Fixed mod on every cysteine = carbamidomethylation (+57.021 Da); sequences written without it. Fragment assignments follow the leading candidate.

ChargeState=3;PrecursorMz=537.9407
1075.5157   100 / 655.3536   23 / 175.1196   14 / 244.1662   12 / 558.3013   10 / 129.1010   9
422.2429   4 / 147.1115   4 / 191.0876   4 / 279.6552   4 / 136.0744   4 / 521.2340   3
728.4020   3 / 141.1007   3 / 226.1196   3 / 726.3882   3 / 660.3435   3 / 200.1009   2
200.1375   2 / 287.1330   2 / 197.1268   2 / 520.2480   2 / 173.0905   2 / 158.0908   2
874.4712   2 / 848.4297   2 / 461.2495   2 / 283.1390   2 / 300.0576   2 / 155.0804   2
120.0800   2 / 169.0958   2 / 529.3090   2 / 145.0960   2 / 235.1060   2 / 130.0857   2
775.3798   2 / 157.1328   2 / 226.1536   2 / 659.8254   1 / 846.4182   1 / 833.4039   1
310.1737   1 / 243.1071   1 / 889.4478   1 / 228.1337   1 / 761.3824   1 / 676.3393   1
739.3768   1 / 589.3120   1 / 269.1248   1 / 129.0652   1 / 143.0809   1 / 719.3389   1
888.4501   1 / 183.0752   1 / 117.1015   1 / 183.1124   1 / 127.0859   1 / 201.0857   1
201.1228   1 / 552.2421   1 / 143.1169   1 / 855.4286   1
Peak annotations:
y1	175.1196
y5	461.2495
y6	558.3013
y6 2+	279.6552
y7	655.3536
y8	726.3882
y9	855.4286
b2	173.0905
y1-NH3	158.0908
y15-NH3 2+	676.3393
b2-H2O	155.0804
b3-H2O	226.1196
b4-H2O	283.1390
b9-H2O	739.3768
a2	145.0960
internal AGN	243.1071
Best candidate: TAAGNATVAEAPPAASGR
Estimated confidence: probable
PTMs: none
Elemental formula: C66H110N22O25
Monoisotopic mass: 1610.8012 Da
Precursor error: -0.6 ppm
Bond coverage: 7 of 17
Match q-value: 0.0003
Residues the ladder does not order: T1-A2, A3-A9, A14-G17

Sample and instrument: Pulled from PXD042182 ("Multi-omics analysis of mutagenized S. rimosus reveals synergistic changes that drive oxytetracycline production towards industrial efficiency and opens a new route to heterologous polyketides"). Sampled organism(s): Streptomyces rimosus subsp. rimosus. The sample: material: cells. The proteins were cleaved with trypsin. The instrument in this experiment was Q Exactive HF. The software merged each recognised isotope cluster into one peak at charge 1.